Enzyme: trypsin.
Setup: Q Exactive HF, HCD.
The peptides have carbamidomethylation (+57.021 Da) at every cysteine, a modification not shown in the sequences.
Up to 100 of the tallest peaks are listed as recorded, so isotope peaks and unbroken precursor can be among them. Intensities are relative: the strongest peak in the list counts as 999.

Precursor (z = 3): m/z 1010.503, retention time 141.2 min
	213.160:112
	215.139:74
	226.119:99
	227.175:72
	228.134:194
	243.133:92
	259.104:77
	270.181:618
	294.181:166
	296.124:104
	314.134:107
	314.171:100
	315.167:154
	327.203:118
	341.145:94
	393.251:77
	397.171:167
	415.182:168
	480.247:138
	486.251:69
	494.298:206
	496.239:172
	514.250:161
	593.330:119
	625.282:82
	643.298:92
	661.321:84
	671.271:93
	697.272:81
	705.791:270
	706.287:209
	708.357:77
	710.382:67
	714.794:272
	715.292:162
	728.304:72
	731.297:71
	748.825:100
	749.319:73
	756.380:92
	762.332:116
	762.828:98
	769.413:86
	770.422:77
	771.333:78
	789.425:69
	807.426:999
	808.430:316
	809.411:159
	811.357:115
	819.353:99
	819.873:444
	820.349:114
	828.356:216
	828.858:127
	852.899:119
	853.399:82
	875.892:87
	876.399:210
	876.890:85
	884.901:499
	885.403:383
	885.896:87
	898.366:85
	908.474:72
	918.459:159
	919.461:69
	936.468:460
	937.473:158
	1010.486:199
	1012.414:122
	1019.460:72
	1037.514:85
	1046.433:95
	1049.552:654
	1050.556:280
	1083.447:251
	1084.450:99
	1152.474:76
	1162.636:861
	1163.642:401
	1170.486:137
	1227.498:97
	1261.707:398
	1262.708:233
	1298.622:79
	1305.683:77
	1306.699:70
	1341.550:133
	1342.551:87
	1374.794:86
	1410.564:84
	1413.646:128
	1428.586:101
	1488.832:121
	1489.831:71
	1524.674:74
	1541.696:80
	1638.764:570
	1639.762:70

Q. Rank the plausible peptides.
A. ALEAGM[Oxidation]HGDNASGNSLNLVIIEPSETVFK - 99%

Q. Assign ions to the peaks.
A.
294.181	y(2) +FK
393.251	y(3) +V
494.298	y(4) +T
710.382	y(6) +SE
807.426	y(7) +P
936.468	y(8) +E
1049.552	y(9) +I
1162.636	y(10) +I
1261.707	y(11) +V
1374.794	y(12) +L
1488.832	y(13) +N
314.171	b(3) +ALE
898.366	b(9)
1012.414	b(10) +N
1083.447	b(11) +A
1170.486	b(12) +S
1227.498	b(13) +G
1341.550	b(14) +N
671.271	b(14)++
1428.586	b(15) +S
714.794	b(15)++
771.333	b(16)++ +L
828.356	b(17)++ +N
884.901	b(18)++ +L
789.425	y(7)-H2O
918.459	y(8)-H2O
1019.460	b(11)-CH4SO
1152.474	b(12)-H2O
1410.564	b(15)-H2O
705.791	b(15)-H2O++
762.332	b(16)-H2O++
819.353	b(17)-H2O++
875.892	b(18)-H2O++
876.399	b(18)-NH3++
213.160	LV internal
215.139	LE-CO internal
227.175	II internal
228.134	LN internal
243.133	LE internal
259.104	SGN internal
296.124	EPS-H2O internal
314.134	EPS internal
315.167	NSL internal
327.203	NLV internal
415.182	PSET internal
514.250	PSETV internal
661.321	PSETVF internal
706.287	b(15)-H2O++ isotope
715.292	b(15)++ isotope
762.828	b(16)-H2O++ isotope
808.430	y(7) isotope
828.858	b(17)++ isotope
885.403	b(18)++ isotope
919.461	y(8)-H2O isotope
937.473	y(8) isotope
1050.556	y(9) isotope
1084.450	b(11) isotope
1163.642	y(10) isotope
1262.708	y(11) isotope
1342.551	b(14) isotope
1489.831	y(13) isotope

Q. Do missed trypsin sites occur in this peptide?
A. Count: 0.

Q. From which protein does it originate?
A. Proteasome subunit beta (pbs-2, O62102, Caenorhabditis elegans), residues 204 to 232.

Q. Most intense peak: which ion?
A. That's y(7) at m/z 807.426, in other words the last 7 residues (PSETVFK), charge 1+.

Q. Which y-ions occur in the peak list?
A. y2, y3, y4, y6, y7, y8, y9, y10, y11, y12 and y13.